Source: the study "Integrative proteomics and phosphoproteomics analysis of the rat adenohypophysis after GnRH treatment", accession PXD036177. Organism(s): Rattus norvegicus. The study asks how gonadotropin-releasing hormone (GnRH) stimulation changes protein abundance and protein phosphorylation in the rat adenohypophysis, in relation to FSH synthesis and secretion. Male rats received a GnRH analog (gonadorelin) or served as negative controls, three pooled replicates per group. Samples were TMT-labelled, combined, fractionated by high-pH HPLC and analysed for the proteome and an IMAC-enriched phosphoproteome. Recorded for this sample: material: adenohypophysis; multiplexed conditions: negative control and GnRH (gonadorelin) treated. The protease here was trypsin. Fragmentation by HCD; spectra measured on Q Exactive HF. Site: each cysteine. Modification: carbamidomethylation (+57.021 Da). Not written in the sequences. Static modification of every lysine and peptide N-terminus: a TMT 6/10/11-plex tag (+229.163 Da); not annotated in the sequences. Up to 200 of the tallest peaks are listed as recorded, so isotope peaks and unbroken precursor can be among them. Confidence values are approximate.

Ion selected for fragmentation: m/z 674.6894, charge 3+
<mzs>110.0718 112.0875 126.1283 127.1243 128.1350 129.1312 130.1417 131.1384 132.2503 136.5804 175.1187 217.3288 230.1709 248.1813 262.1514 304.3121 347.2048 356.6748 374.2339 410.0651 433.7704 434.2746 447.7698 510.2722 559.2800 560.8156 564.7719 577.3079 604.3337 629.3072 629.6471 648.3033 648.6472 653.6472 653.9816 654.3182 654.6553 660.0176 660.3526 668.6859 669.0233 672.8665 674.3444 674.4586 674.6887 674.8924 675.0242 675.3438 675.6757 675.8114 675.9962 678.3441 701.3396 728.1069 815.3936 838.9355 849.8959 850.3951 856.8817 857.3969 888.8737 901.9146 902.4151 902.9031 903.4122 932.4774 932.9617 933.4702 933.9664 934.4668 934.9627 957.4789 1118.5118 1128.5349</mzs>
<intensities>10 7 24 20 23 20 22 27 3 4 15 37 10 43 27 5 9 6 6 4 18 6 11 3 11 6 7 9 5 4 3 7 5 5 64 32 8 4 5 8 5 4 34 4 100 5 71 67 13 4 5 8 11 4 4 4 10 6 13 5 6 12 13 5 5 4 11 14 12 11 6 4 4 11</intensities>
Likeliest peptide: KCFPESHTTEATR
Est. probability: 99%
Modifications: only the fixed ones
Molecular formula: C81[13C]8H142N22[15N]2O27S
Monoisotopic mass: 2021.0406 Da
Cleavages seen: 7 of 12
Organism: Rattus norvegicus
Precursor neutral mass: 2021.046 Da
Annotated peaks: 110.0718 imm H, 112.0875 imm R-NH3, 126.1283 reporter, 127.1243 reporter, 128.1350 reporter, 129.1312 reporter, 130.1417 reporter, 131.1384 reporter, 175.1187 y1, 230.1709 cleaved tag, 347.2048 y3, 374.2339 b2++, 447.7698 b3++, 559.2800 y5-H2O, 560.8156 b5++, 564.7719 y10++, 604.3337 b6++, 629.3072 y11-H2O++, 668.6859 precursor-H2O+++, 669.0233 precursor-H2O+++ M+1, 672.8665 b7++, 674.6887 precursor+++, 675.0242 precursor+++ M+1, 678.3441 y6, 815.3936 y7, 1128.5349 y10